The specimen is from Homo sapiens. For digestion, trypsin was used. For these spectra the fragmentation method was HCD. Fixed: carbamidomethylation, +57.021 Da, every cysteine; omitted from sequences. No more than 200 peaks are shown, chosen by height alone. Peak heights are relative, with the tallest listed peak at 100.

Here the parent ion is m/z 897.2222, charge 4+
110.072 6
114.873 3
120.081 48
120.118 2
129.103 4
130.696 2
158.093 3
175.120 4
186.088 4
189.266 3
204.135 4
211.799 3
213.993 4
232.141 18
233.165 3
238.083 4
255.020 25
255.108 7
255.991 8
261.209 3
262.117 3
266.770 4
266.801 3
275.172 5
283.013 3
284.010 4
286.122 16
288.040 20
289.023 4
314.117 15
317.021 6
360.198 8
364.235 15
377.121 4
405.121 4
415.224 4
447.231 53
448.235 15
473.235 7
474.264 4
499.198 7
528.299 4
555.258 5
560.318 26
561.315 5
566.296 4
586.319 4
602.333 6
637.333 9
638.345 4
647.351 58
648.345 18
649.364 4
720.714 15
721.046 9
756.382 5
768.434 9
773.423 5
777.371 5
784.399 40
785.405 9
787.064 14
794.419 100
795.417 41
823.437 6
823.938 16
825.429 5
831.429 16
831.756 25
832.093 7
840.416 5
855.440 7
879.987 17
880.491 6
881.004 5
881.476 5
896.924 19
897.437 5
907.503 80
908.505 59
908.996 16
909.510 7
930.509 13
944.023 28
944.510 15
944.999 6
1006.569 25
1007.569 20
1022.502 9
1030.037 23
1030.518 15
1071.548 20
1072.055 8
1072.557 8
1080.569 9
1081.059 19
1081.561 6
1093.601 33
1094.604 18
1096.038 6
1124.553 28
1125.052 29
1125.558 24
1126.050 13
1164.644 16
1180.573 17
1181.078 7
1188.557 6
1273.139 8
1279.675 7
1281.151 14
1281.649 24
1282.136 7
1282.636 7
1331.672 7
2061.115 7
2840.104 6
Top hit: LLHSDAFPPPRVVDTLGAGDTFNASVIFSLSQGR selected as M+1 (0.80); else LLHSDAFPPPRVVDTLGAGDTFN[Deamidated]ASVIFSLSQGR (0.05)
Source protein: Ketohexokinase (KHK, P50053)
Residues: 239-272
Species: Homo sapiens
Precursor neutral mass: 3584.860 Da (M+1 peak)
Assignments (best match):
175.120 → y1
232.141 → y2
360.198 → y3
447.231 → y4
560.318 → y5
647.351 → y6
794.419 → y7
907.503 → y8
1006.569 → y9
1093.601 → y10
1164.644 → y11
364.235 → b3
566.296 → b5
637.333 → b6
784.399 → b7
823.437 → b15^2
879.987 → b16^2
944.023 → b18^2
1030.037 → b20^2
1080.569 → b21^2
720.714 → b21^3
831.429 → b24^3
158.093 → y1-NH3
1071.548 → b21-H2O^2
1281.151 → b25-H2O^2
186.088 → NA internal
262.117 → FN internal
110.072 → imm. H
120.081 → imm. F
448.235 → y4+i
721.046 → b21^3+i
785.405 → b7+i
795.417 → y7+i
823.938 → b15^2+i
880.491 → b16^2+i
908.505 → y8+i
909.510 → y8+2i
1007.569 → y9+i
1072.055 → b21-H2O^2+i
1072.557 → b21-H2O^2+2i
1094.604 → y10+i
1281.649 → b25-H2O^2+i